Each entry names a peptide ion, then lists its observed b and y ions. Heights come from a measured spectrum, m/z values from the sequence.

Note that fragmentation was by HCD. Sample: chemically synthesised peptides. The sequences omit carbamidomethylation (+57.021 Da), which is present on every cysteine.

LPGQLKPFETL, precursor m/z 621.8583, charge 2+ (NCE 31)
132.102 220 <y1>
211.144 190 <b2>
233.150 580 <y2>
268.166 60 <b3>
362.192 40 <y3>
396.224 460 <b4>
488.279 20 <y8++>
505.787 90 <b9++>
509.308 140 <b5>
556.311 450 <b10++>
565.316 1000 <y10++>
606.313 450 <y5>
637.403 150 <b6>
734.408 270 <y6>
847.492 210 <y7>
881.524 70 <b8>
975.551 80 <y8>
1010.567 230 <b9>
1032.572 530 <y9>
1111.615 70 <b10>
1129.625 210 <y10>

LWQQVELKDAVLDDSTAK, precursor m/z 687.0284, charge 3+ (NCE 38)
147.113 580 <y1>
218.150 420 <y2>
300.171 560 <b2>
319.198 260 <y3>
406.230 610 <y4>
521.257 500 <y5>
581.801 80 <y11++>
636.284 630 <y6>
638.343 200 <y12++>
749.368 1000 <y7>
752.399 70 <y14++>
784.399 100 <b6>
848.436 410 <y8>
919.473 410 <y9>
1034.500 660 <y10>
1162.595 450 <y11>
1275.679 230 <y12>

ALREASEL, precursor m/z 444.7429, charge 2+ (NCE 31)
132.102 650 <y1>
185.128 40 <b2>
261.145 20 <y2>
314.674 20 <b6++>
341.230 100 <b3>
470.272 130 <b4>
541.309 320 <b5>
628.341 590 <b6>
704.357 110 <y6>
757.384 1000 <b7>
817.441 30 <y7>

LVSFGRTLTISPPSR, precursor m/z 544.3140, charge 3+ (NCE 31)
175.119 10 <y1>
213.160 80 <b2>
228.632 30 <y4++>
359.204 30 <y3>
456.257 80 <y4>
543.289 80 <y5>
592.841 40 <y11++>
656.373 20 <y6>
666.375 70 <y12++>
709.891 1000 <y13++>
757.420 30 <y7>
759.425 100 <y14++>
975.562 20 <b9>

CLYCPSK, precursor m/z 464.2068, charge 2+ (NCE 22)
147.113 30 <y1>
234.145 20 <y2>
274.122 310 <b2>
327.649 50 <y5++>
331.198 250 <y3>
437.185 90 <b3>
491.228 190 <y4>
597.216 40 <b4>
654.292 1000 <y5>
767.376 90 <y6>
781.301 20 <b6>

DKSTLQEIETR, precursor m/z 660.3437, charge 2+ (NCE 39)
175.119 630 <y1>
244.129 440 <b2>
276.167 900 <y2>
331.161 160 <b3>
405.209 150 <y3>
432.209 70 <b4>
518.293 410 <y4>
647.336 330 <y5>
775.394 580 <y6>
888.479 500 <y7>
989.526 570 <y8>
1076.558 1000 <y9>

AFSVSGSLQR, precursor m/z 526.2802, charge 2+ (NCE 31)
175.119 50 <y1>
219.113 300 <b2>
303.178 20 <y2>
306.145 170 <b3>
416.262 30 <y3>
503.294 50 <y4>
560.315 300 <y5>
647.347 1000 <y6>
746.416 250 <y7>
833.448 790 <y8>

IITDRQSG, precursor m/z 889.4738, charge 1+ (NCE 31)
227.175 90 <b2>
291.130 70 <y3>
328.223 40 <b3>
447.231 1000 <y4>
562.258 40 <y5>
599.351 430 <b5>
663.306 30 <y6>
727.410 80 <b6>
814.442 50 <b7>

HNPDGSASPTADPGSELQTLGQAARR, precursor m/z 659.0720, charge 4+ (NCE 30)
175.119 10 <y1>
252.109 140 <b2>
383.659 30 <b8++>
464.189 10 <b4>
482.710 10 <b10++>
495.271 130 <y14+++>
521.210 10 <b5>
557.328 20 <y10++>
608.242 50 <b6>
623.326 180 <y18+++>
665.365 30 <y12++>
679.279 150 <b7>
693.876 70 <y13++>
742.402 1000 <y14++>
766.311 200 <b8>
799.916 140 <y15++>
835.434 120 <y16++>
885.958 120 <y17++>
934.485 200 <y18++>
978.001 20 <y19++>
1150.476 20 <b12>